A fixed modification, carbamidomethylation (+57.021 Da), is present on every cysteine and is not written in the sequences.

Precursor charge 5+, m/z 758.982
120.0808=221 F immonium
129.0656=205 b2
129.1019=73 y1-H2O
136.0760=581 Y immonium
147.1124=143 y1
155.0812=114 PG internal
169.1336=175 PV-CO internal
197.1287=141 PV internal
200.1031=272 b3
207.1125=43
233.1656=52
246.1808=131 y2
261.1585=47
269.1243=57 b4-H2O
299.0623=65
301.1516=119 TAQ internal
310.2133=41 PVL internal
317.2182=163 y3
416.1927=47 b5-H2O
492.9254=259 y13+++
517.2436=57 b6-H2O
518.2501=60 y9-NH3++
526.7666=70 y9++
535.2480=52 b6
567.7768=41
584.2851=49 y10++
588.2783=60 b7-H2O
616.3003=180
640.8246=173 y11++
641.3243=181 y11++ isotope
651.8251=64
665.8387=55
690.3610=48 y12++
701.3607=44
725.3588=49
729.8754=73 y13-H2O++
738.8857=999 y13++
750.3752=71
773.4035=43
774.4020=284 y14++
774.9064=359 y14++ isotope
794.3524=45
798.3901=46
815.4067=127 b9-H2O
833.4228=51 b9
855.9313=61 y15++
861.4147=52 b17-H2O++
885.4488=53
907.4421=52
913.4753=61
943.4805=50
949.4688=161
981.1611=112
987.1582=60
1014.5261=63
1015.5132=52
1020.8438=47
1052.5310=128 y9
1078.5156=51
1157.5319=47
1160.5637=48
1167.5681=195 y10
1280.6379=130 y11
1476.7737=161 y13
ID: GAASFTAQVIIM[Oxidation]NHPGQIGNGYAPVLDCHTSHIAVK
Match probability: 0.90
PTMs: oxidation on M12
Molecular formula: C166H260N48O50S2
Calculated monoisotopic mass: 3789.8719 Da
Explained intensity: 78%
Bonds covered: 14 of 35
Neutral mass: 3789.874 Da

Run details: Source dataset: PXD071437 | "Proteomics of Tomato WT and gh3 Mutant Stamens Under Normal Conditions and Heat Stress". The sample was prepared from Solanum lycopersicum. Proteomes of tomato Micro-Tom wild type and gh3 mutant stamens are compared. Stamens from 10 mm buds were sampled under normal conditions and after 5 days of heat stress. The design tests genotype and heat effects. Recorded for this sample: strain: Micro-Tom; material: stamens from 10 mm floral buds. The protein sample was treated with trypsin for digestion. What were the spectra measured on? Q Exactive.